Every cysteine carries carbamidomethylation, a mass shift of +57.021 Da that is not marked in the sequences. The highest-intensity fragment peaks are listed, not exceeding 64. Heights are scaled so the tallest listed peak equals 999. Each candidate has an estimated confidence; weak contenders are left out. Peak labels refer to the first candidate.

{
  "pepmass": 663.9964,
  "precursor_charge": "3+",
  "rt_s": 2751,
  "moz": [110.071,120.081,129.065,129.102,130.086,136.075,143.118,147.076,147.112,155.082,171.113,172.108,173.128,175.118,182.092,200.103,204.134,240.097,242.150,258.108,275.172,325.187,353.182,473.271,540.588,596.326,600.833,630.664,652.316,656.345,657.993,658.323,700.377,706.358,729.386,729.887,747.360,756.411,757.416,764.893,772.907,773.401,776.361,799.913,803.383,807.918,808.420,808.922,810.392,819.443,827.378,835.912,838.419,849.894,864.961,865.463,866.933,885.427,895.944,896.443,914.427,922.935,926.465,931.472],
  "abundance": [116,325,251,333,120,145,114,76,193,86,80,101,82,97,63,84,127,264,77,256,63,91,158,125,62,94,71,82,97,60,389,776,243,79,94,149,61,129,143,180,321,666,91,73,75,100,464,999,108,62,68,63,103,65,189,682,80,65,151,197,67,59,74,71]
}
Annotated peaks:
147.112 y1 +K
204.134 y2 +G
275.172 y3 +A
596.326 y11(2+)
700.377 y13(2+) +AH
764.893 y14(2+) +E
838.419 y15(2+) +F
895.944 y16(2+) +D
931.472 y17(2+) +A
200.103 b2 +QA
129.102 y1-18
130.086 y1-17
656.345 y12-17(2+)
922.935 y17-17(2+)
182.092 b2-18
747.360 b13-18(2+)
776.361 b14-17(2+)
849.894 b15-17(2+)
885.427 b16-17(2+)
172.108 a2
657.993 p-18(3+)
658.323 p-17(3+)
110.071 Imm-H
120.081 Imm-F
896.443 y16(2+) iso1
Candidates, best first: {"QADFEAHNILRESGFAGK": 0.99}
Modifications: none
Elemental formula: C87H132N26O28
Matched intensity: 37%
Protein match: GMP synthase [glutamine-hydrolyzing] (Gmps, Q3THK7)
Residues: 590-607
Organism: Mus musculus
Observed mass: 1988.967 Da

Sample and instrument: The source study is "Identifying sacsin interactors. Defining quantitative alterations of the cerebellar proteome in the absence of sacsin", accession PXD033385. The study's record names Homo sapiens and Mus musculus. Recorded for this sample: strain: C57BL/6; material: cerebellum; genotype: Sacs knockout; extract: whole tissue lysate (8 M urea); method: Orbitrap Exploris 480. Proteolytic enzyme: trypsin. Fragment ions were generated by HCD.